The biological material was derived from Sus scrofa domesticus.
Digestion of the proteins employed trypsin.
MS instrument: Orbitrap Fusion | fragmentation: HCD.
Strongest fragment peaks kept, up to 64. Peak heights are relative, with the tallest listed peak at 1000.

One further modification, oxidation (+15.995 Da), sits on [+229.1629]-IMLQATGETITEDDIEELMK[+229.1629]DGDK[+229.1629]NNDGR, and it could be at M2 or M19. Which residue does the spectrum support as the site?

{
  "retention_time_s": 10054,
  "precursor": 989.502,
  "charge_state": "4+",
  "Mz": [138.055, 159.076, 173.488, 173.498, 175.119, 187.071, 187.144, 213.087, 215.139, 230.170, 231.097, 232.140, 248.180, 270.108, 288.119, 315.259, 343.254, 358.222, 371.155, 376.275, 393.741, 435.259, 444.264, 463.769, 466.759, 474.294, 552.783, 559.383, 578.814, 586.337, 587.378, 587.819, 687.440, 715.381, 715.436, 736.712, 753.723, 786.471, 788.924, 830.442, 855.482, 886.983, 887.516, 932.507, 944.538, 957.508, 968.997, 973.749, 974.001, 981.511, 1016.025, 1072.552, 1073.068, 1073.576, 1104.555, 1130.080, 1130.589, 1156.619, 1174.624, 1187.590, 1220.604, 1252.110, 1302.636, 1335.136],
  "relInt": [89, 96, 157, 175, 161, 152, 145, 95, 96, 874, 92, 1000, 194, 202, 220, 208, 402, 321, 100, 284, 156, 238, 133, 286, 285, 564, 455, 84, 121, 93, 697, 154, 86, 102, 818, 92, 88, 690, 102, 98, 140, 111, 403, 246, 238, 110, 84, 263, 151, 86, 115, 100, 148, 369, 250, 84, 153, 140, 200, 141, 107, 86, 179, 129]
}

The modification must be on M19, not on M2, to fit b3 at 587.378, b4 at 715.436 and b5 at 786.471. Assigned site M19: [+229.1629]-IMLQATGETITEDDIEELM[+15.9949]K[+229.1629]DGDK[+229.1629]NNDGR.

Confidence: 99%
Marked peaks: 159.076 [internal TG] | 175.119 [y1] | 187.071 [internal GE] | 187.144 [internal TI-CO] | 213.087 [internal ET-H2O] | 215.139 [internal TI] | 230.170 [tag ion] | 231.097 [internal ET] | 232.140 [y2] | 270.108 [internal TGE-H2O] | 288.119 [internal TGE] | 315.259 [a1] | 343.254 [b1] | 466.759 [y6 2+] | 474.294 [b2] | 552.783 [y8 2+] | 559.383 [a3] | 587.378 [b3] | 687.440 [a4] | 715.436 [b4] | 736.712 [y15 3+] | 786.471 [b5] | 788.924 [y10 2+] | 887.516 [b6] | 932.507 [y6] | 944.538 [b7] | 1073.576 [b8] | 1104.555 [y8] | 1156.619 [b9-H2O] | 1174.624 [b9]